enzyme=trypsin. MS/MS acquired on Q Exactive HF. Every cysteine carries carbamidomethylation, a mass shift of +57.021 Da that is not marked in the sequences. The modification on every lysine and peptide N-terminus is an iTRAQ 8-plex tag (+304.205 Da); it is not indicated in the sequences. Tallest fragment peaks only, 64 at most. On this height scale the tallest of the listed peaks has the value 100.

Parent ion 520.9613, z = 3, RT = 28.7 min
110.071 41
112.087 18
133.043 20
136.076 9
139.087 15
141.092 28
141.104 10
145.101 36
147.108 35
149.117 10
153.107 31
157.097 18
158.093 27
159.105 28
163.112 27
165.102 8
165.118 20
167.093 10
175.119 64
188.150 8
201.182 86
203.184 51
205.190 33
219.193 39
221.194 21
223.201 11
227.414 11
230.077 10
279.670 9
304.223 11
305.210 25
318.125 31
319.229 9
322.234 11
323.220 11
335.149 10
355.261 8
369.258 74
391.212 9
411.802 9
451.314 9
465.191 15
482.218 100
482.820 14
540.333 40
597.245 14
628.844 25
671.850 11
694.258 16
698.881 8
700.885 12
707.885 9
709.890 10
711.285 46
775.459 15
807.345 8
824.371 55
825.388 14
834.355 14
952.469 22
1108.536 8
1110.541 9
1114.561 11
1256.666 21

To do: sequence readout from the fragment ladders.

Given a precursor m/z of 520.9613 and a charge of 3+, the neutral mass equals 1559.862 Da.

The y ladder begins at 19.018 (water plus a proton) and is read from the C-terminus:
y1 175.119: +156.101 = R
y2 335.149: +160.030 = C(+57.02)
y3 482.218: +147.069 = F
y4 597.245: +115.027 = D
y5 711.285: +114.040 = N
y6 824.371: +113.086 = L/I
MH+ minus the last y ion: 736.50 = K(+304.21) with the terminal +304.21

Peptide matched to the spectrum: KINDFCR, computed mass 1559.870 Da. The mass differences alone cannot distinguish L from I.

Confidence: 0.99
Ions assigned: {"R-NH3 immonium": 112.087, "C(cam) immonium": 133.043, "y1-NH3+": 158.093, "y1+": 175.119, "tag ion": 305.210, "y2-NH3+": 318.125, "y2+": 335.149, "b1++": 369.258, "y3-NH3+": 465.191, "y3+": 482.218, "b3++": 482.820, "b4++": 540.333, "y4+": 597.245, "y5-NH3+": 694.258, "y5+": 711.285, "y6-NH3+": 807.345, "y6+": 824.371}